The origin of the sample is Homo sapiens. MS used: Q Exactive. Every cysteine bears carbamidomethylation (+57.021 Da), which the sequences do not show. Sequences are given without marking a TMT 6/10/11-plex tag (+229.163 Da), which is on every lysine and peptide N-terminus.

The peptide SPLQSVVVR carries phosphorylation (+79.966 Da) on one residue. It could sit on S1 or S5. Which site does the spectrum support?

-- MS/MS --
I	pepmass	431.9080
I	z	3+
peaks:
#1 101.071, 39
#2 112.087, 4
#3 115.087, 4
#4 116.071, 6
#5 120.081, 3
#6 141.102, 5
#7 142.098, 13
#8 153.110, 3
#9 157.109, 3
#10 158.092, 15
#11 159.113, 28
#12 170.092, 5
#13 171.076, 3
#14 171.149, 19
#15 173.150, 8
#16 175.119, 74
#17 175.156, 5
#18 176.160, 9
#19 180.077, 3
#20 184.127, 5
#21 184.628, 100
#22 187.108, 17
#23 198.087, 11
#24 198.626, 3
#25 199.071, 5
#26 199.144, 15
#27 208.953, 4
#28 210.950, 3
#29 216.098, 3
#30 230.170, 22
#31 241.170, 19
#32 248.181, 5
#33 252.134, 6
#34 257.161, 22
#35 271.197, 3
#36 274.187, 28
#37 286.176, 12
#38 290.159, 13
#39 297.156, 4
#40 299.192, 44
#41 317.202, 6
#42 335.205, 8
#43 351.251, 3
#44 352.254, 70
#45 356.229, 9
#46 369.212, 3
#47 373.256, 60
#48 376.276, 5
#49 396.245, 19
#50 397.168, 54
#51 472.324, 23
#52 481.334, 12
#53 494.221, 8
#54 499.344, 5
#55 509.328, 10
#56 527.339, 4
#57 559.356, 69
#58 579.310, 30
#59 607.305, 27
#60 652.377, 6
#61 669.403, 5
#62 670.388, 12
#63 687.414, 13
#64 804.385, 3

Take b1 at 397.168, y5 at 559.356 and b3 at 607.305: this evidence fits S1 and not S5. The modification is placed on S1, which gives S[+79.9663]PLQSVVVR.

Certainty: near certain
Peak identities:
mz,ion
101.071,imm Q
112.087,imm R-NH3
157.109,y1-H2O
158.092,y1-NH3
159.113,SV-CO internal
171.149,VV-CO internal
175.119,y1
187.108,SV internal
198.087,QS-H2O internal
199.144,VV internal
216.098,QS internal
230.170,cleaved tag
257.161,y2-NH3
274.187,y2
286.176,SVV internal
335.205,y6-H2O++
356.229,y3-NH3
373.256,y3
396.245,b2-H3PO4
397.168,b1
472.324,y4
494.221,b2
509.328,b3-H3PO4
559.356,y5
579.310,a3
607.305,b3
669.403,y6-H2O
670.388,y6-NH3
687.414,y6
804.385,b5-H2O